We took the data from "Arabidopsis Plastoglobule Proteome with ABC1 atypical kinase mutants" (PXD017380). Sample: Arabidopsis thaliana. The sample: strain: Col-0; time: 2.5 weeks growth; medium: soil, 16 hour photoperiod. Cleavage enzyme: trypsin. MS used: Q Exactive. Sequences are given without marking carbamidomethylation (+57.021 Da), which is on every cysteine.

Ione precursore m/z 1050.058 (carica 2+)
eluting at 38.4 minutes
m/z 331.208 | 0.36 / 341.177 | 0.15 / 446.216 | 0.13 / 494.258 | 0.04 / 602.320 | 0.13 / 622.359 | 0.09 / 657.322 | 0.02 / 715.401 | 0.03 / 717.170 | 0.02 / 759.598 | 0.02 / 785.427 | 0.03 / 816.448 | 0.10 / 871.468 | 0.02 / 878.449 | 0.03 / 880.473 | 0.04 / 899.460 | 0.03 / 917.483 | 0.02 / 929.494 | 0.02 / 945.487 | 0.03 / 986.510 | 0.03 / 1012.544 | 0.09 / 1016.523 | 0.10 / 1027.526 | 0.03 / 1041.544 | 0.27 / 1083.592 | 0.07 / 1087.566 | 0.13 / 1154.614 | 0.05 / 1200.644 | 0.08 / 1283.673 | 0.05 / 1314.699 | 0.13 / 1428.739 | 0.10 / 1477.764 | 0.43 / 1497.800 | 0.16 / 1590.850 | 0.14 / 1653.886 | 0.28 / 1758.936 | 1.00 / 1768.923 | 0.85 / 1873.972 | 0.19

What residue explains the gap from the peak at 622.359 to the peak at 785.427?
The distance between the peaks is 163.068, which fits the residue mass of tyrosine (Y), 163.063.

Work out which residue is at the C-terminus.
Lysine, written K.

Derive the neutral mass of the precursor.
Evaluating 2 × (m/z − 1.00728) gives 2098.101 Da.

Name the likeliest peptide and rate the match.
#1 KPDPAIYNLAAETLGVDPSK, near certain, 99%

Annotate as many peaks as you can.
  341.18 b3
  446.22 y4
  602.32 y6
  622.36 b6
  657.32 int PDPAIY
  715.40 y7
  785.43 b7
  816.45 y8
  871.47 y17-NH3++
  899.46 b8
  945.49 y9
  1012.54 b9
  1016.52 y10
  1041.54 precursor-NH3++
  1083.59 b10
  1087.57 y11
  1154.61 b11
  1200.64 y12
  1283.67 b12
  1314.70 y13
  1477.76 y14
  1497.80 b14
  1590.85 y15
  1653.89 b16
  1758.94 y17
  1768.92 b17
  1873.97 y18

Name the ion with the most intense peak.
Identity of m/z 1758.936: y17 - the last 17 residues (PAIYNLAAETLGVDPSK), charge 1+.

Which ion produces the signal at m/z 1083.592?
m/z 1083.592 is assigned as b10, that is, the first 10 residues (KPDPAIYNLA), charge 1+.

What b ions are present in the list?
b3, b6, b7, b8, b9, b10, b11, b12, b14, b16 and b17.

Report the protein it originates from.
CBBY-like protein (CBBY, Q94K71), residues 233 to 252 (other genes whose proteins hold it: 4).